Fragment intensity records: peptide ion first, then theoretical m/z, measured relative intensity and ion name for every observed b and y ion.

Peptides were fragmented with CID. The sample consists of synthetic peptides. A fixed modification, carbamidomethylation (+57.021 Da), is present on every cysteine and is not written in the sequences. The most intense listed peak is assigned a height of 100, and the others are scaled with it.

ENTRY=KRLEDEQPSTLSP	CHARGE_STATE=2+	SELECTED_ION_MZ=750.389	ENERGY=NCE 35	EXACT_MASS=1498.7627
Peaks
450.233  1 = b_7^2
527.330  2 = b_4
592.799  3 = b_10^2
601.319  7 = y_6
642.357  9 = b_5
649.341  34 = b_11^2
686.341  2 = y_12^2
692.857  100 = b_12^2
729.378  2 = y_7
771.400  5 = b_6
858.420  4 = y_8
899.458  17 = b_7
996.511  1 = b_8
1083.543  1 = b_9
1184.591  2 = b_10
1297.675  5 = b_11

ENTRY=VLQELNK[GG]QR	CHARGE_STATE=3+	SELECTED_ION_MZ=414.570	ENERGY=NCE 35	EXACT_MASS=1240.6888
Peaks
175.119  1 = y_1
213.160  17 = b_2
273.161  1 = y_3^2
303.178  6 = y_2
330.183  5 = y_4^2
341.218  3 = b_3
386.725  6 = y_5^2
451.246  5 = y_6^2
470.261  4 = b_4
515.275  100 = y_7^2
545.315  2 = y_3
571.817  33 = y_8^2
583.345  3 = b_5
659.358  2 = y_4

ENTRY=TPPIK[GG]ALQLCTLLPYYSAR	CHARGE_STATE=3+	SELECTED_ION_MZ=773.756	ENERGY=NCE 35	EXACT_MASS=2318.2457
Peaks
333.188  1 = y_3
378.687  8 = y_6^2
409.245  6 = b_4
435.229  3 = y_7^2
482.285  1 = b_8^2
496.251  3 = y_4
538.827  5 = b_9^2
618.842  6 = b_10^2
622.311  3 = y_10^2
651.382  4 = b_5
659.315  3 = y_5
669.366  8 = b_11^2
678.853  2 = y_11^2
722.420  5 = b_6
725.908  17 = b_12^2
742.882  2 = y_12^2
756.367  100 = y_6
782.450  7 = b_13^2
799.424  1 = y_13^2
834.943  1 = y_14^2
835.504  5 = b_7
869.452  33 = y_7
912.508  1 = b_15^2
956.011  1 = y_15^2
963.562  6 = b_8
982.536  7 = y_8
1037.556  2 = b_17^2
1061.080  6 = y_17^2
1076.646  4 = b_9
1083.583  7 = y_9
1243.614  3 = y_10
1563.893  1 = b_13